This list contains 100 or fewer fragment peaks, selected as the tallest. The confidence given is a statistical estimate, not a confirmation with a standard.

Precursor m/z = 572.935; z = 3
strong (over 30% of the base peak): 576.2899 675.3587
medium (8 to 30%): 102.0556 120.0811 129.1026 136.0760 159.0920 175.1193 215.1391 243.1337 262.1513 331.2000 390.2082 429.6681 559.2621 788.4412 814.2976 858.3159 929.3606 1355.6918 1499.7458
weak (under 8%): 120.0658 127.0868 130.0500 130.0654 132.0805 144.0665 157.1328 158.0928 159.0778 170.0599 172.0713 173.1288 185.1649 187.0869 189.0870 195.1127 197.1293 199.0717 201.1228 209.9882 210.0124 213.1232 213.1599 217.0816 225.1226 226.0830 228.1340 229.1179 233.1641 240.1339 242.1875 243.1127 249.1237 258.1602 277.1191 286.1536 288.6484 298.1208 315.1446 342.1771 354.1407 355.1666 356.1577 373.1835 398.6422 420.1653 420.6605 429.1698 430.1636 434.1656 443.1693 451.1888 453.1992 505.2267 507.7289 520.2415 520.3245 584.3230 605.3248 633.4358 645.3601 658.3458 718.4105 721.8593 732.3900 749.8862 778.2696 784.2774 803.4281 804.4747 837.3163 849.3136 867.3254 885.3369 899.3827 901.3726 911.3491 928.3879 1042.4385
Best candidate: DTGSPVYNAIVWQSR with an aluminium ion in place of three protons (+23.958 Da); the site is not settled (prob. 90%)
Peak annotations:
* 136.0760 = imm Y
* 158.0928 = y1-NH3
* 159.0778 = internal TG
* 159.0920 = imm W
* 175.1193 = y1
* 185.1649 = internal IV-CO
* 197.1293 = internal PV
* 213.1599 = internal IV
* 258.1602 = internal VW-CO
* 262.1513 = y2
* 286.1536 = internal VW
* 288.6484 = y4++
* 315.1446 = internal WQ
* 373.1835 = y3-NH3
* 390.2082 = y3
* 559.2621 = y4-NH3
* 576.2899 = y4
* 658.3458 = y11-NH3++
* 675.3587 = y5
* 788.4412 = y6
* 858.3159 = b8
* 911.3491 = b9-H2O
* 929.3606 = b9
* 1042.4385 = b10

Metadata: The biological source of the sample is Bacillus subtilis subsp. subtilis str. 168. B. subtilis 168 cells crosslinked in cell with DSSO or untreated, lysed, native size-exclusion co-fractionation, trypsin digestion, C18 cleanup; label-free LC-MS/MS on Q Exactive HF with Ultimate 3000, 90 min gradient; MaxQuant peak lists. The sample: strain: 168. The enzyme used for digestion was trypsin.